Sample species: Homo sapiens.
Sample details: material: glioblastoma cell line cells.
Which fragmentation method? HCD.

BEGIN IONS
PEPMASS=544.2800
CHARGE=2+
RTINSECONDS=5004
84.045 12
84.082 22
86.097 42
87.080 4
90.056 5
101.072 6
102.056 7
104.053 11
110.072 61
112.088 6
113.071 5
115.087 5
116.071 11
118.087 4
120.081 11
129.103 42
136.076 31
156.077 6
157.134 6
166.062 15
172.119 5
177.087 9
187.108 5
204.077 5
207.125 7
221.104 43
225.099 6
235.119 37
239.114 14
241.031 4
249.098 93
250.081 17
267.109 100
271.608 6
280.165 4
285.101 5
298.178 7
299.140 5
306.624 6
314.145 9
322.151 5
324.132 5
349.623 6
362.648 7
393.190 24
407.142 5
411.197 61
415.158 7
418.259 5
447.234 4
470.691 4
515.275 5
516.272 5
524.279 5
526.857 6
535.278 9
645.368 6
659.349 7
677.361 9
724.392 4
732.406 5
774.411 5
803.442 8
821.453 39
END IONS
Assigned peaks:
267.109 → b(2)
249.098 → b(2)-18
411.197 → y(4)
110.072 → imm. H
86.097 → imm. L/I
821.453 → y(8)
235.119 → internal HP
393.190 → y(4)-18
239.114 → a(2)
84.045 → imm. E-18
177.087 → y(2)
677.361 → b(6)
314.145 → y(3)
535.278 → precursor-18(2+)
803.442 → y(8)-18
298.178 → internal PSL
102.056 → a(1)
659.349 → b(6)-18
207.125 → internal HP-28
645.368 → internal PSLLPH
225.099 → internal HS
322.151 → internal HPS
524.279 → y(5)
90.056 → y(1)
774.411 → b(7)
280.165 → internal PSL-18
447.234 → b(8)-18(2+)
724.392 → y(7)
Best hit: EHPSLLPHSA
Conf.: 99%
PTMs: none
Formula: C48H74N14O15
Calculated mass: 1086.5458 Da
Explained intensity: 63%
Source protein: Zinc finger homeobox protein 3 (ZFHX3, Q15911)
Residues: 3567-3576
Neutral mass: 1086.545 Da
Residues whose order the peaks leave open: E1-H2, S4-L5